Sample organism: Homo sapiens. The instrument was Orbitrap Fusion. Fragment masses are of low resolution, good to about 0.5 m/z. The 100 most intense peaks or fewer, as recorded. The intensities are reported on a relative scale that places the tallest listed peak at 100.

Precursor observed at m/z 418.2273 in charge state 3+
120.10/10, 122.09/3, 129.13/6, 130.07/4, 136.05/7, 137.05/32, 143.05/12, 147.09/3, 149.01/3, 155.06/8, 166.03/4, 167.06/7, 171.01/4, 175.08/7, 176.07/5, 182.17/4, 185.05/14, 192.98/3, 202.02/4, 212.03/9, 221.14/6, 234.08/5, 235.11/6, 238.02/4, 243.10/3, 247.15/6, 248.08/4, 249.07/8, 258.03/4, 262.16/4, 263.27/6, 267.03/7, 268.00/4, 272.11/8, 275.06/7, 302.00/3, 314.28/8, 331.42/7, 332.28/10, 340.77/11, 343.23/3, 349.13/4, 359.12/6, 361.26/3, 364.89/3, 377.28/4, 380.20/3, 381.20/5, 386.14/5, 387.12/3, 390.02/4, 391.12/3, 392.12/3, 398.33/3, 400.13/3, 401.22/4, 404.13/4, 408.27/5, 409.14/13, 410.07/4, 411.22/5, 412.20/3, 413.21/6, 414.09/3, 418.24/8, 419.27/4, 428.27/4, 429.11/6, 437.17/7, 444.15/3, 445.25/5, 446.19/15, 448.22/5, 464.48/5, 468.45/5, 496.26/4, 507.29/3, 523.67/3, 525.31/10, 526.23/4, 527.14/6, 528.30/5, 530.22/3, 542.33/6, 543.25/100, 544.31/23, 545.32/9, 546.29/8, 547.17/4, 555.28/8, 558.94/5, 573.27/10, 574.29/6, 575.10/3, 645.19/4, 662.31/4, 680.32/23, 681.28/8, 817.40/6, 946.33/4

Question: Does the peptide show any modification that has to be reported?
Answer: Yes, a heavy SILAC label on K1 and a heavy SILAC label on R10.

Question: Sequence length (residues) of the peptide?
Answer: Peptide length = 10 residues.

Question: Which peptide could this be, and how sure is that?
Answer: K(+8)GIEHHPNFR(+10)
Chance of being right: 0.99

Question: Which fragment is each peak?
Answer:
185.05  y1
446.19  y3
543.25  y4
272.11  y4 2+
680.32  y5
340.77  y5 2+
817.40  y6
409.14  y6 2+
946.33  y7
573.27  b5
525.31  y4-H2O
332.28  y2 or y5-NH3 2+
120.10  immonium F
544.31  y4 iso1
681.28  y5 iso1

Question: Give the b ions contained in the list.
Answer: b5.

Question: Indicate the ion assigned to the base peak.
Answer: m/z 543.25 is y4: the last 4 residues (PNFR), charge 1+.

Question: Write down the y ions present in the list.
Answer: y1, y3, y4, y5, y6 and y7.